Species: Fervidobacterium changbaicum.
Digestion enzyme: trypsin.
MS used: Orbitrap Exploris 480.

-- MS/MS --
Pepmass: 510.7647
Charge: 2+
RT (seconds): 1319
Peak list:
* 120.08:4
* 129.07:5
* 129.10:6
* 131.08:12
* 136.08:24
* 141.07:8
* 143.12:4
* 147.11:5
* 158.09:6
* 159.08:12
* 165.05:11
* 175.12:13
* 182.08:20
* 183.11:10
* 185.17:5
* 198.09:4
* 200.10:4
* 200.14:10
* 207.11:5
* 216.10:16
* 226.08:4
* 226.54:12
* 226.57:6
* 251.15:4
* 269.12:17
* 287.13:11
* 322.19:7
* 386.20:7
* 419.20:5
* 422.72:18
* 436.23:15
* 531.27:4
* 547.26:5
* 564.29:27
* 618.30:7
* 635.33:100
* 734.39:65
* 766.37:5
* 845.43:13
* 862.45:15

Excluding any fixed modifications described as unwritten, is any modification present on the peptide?
None to report.

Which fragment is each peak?
175.12: y1 | 322.19: y2 | 436.23: y3 | 564.29: y4 | 635.33: y5 | 734.39: y6 | 862.45: y7 | 159.08: b2 | 287.13: b3 | 386.20: b4 | 158.09: y1-NH3 | 419.20: y3-NH3 | 547.26: y4-NH3 | 618.30: y5-NH3 | 845.43: y7-NH3 | 141.07: b2-H2O | 269.12: b3-H2O | 131.08: a2 | 198.09: int SQ-H2O | 200.10: int AQ | 216.10: int SQ | 120.08: immonium F

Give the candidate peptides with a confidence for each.
  ASQVAQNFR	99%

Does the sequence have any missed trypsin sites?
Missed sites: 0.

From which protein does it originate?
Type II secretion system protein (CBS1_09970, A0ABX5QTY4), residues 37 to 45.